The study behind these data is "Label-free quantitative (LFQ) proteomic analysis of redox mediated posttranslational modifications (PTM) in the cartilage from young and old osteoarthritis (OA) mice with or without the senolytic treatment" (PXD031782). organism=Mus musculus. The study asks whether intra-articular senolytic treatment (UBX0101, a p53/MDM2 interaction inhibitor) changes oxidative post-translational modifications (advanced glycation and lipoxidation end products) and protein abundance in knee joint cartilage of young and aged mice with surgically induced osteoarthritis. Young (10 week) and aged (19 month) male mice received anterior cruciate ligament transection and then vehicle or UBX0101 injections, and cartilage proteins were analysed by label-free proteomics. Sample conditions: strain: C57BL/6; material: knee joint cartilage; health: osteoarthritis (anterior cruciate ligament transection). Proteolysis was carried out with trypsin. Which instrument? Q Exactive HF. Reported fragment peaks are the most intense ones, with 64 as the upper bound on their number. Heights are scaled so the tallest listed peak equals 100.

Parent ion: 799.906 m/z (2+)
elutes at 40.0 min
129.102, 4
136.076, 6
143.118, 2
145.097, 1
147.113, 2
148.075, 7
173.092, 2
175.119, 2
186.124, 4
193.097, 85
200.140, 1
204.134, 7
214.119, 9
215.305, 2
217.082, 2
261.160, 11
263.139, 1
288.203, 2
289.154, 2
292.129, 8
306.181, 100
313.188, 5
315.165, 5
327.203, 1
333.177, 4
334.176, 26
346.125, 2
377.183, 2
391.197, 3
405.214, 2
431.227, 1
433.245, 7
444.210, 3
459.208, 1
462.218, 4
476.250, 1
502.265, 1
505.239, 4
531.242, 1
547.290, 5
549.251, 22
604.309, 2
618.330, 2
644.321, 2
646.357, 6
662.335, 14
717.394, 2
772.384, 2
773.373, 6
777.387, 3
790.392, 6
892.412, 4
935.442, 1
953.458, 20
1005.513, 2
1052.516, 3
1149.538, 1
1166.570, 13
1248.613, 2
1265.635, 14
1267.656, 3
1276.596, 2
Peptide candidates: {"(cam)-YIVNVYQISEEGK": "medium, 70%", "anything else": "very low, 30%"}
Assignments:
y1+ 147.11
y2+ 204.13
y3+ 333.18
y4+ 462.22
y5+ 549.25
y6+ 662.34
y7+ 790.39
y8+ 953.46
y9+ 1052.52
y10+ 1166.57
y11+ 1265.64
b2+ 334.18
b3+ 433.25
b4+ 547.29
b5+ 646.36
y1-H2O+ 129.10
y2-H2O+ 186.12
y3-H2O+ 315.17
y4-H2O+ 444.21
y5-H2O+ 531.24
y6-H2O+ 644.32
y7-H2O+ 772.38
y7-NH3+ 773.37
y8-H2O+ 935.44
y10-NH3+ 1149.54
a1+ 193.10
a2+ 306.18
internal-VN 214.12
internal-SE 217.08
internal-VY 263.14
internal-YQ 292.13
internal-VNV 313.19
internal-IVN 327.20
internal-SEE 346.13
internal-NVY 377.18
internal-VYQ 391.20
internal-YQI 405.21
internal-ISEE 459.21
internal-VNVY 476.25
internal-NVYQ 505.24
Y immonium 136.08